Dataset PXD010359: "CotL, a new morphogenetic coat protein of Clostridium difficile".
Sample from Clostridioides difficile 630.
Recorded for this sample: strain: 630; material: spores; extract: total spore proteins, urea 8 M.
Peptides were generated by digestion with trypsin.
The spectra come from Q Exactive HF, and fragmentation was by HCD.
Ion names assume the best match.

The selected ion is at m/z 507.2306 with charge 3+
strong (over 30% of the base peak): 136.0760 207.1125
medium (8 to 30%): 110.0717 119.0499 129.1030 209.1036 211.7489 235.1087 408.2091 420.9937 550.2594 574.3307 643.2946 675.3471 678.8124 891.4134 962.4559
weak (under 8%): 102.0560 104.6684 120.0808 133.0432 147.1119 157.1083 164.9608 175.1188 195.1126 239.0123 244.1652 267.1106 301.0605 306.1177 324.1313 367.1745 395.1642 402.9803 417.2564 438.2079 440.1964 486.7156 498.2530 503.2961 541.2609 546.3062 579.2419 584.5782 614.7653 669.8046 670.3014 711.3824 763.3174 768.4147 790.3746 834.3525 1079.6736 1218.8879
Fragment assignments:
immonium E: 102.06
immonium H: 110.07
y1-H2O: 129.10
immonium Y: 136.08
y1: 147.11
a2: 207.11
int HA: 209.10
b2: 235.11
int EH: 267.11
int GEH-H2O: 306.12
int GEH: 324.13
y3: 417.26
y9-H2O^2: 541.26
y4: 546.31
y9^2: 550.26
y11^2: 643.29
y12-H2O^2: 669.80
y12-NH3^2: 670.30
y5: 675.35
y12^2: 678.81
y6: 790.37
y7: 891.41
y8: 962.46
Proposed sequence: YAGEHATDEENRK
ID confidence: confident
Chemical formula: C62H94N20O25 | Mass error: +0.0 ppm | Share of listed intensity explained: 69% | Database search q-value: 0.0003 | Source protein: Multifunctional fusion protein (rph, Q180F2) | Position in protein: 339-351